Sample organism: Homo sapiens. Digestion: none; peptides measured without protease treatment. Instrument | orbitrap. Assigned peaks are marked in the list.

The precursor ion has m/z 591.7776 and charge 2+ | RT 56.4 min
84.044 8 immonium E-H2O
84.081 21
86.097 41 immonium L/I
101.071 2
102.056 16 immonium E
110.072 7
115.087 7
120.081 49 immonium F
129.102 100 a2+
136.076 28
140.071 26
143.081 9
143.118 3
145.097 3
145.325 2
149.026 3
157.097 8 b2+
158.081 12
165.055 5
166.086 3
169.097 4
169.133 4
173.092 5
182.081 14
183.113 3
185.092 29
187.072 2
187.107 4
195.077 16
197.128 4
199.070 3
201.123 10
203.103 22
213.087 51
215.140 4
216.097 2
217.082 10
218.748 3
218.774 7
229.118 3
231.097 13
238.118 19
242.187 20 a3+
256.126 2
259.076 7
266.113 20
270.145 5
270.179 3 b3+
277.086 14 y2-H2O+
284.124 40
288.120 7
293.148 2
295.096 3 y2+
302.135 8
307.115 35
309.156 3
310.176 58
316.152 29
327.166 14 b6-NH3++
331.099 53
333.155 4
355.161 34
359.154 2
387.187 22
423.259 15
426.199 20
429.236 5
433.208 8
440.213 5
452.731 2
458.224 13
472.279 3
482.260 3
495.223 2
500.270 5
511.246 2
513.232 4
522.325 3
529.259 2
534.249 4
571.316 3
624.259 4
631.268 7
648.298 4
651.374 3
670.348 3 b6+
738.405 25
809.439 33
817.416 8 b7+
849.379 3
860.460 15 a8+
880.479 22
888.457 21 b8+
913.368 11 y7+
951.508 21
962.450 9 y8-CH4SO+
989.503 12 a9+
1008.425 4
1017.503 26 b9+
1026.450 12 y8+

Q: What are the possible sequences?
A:
- GVLERDFAEM(ox), probability 0.99
Further peaks fit a co-eluting peptide: ETAAASEVIKY (2+, m/z 591.31): y1+ 182.08, b2+ 231.10, b3+ 302.14, y2+ 310.18, y3+ 423.26, y4+ 522.33, y6+ 738.41, y7+ 809.44, y8+ 880.48, y9+ 951.51